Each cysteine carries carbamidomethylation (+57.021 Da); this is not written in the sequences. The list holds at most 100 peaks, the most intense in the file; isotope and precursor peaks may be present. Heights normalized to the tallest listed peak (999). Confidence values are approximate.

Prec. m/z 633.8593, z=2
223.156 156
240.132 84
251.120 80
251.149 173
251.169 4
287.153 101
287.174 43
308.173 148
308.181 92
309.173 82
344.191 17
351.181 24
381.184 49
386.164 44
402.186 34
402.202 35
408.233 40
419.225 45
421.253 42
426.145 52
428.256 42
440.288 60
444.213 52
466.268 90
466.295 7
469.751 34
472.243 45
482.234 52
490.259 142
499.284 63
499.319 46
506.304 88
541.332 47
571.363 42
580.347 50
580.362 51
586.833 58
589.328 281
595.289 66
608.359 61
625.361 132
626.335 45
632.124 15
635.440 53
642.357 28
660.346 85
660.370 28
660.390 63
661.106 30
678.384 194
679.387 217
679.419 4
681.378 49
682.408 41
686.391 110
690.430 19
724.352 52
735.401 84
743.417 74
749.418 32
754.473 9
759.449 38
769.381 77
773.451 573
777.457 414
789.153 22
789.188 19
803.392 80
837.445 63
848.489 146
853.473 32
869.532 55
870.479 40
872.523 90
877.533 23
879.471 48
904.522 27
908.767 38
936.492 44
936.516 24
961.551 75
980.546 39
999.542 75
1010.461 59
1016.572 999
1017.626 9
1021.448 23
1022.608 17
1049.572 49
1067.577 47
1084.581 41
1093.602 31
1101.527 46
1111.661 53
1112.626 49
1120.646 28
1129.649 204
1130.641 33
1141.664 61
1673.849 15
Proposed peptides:
1) HIGSVLAVAGSQK 0.99
Mods: none
Calculated monoisotopic mass: 1265.7092 Da
Share of listed intensity explained: 51%
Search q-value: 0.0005
Neutral mass: 1265.704 Da
Cleavage: one end was not made by the enzyme
Assignments: 223.156 (a2) | 251.149 (b2) | 308.173 (b3) | 344.191 (y3-18) | 402.202 (y4-17) | 419.225 (y4) | 428.256 (y9-17^2+) | 472.243 (y5-18) | 490.259 (y5) | 589.328 (y6) | 642.357 (y7-18) | 660.370 (y7) | 660.390 (b7-18) | 678.384 (b7) | 759.449 (b8-18) | 773.451 (y8) | 777.457 (b8) | 848.489 (b9) | 872.523 (y9) | 999.542 (y11-17) | 1016.572 (y11) | 1111.661 (y12-18) | 1112.626 (y12-17) | 1129.649 (y12)

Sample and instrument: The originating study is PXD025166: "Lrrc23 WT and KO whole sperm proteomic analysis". Sample species: Mus musculus. Conditions of this sample: material: sperm; genotype: wild type; extract: urea lysate, trypsin digest. Protein cleavage by trypsin. Source instrument: timsTOF Pro.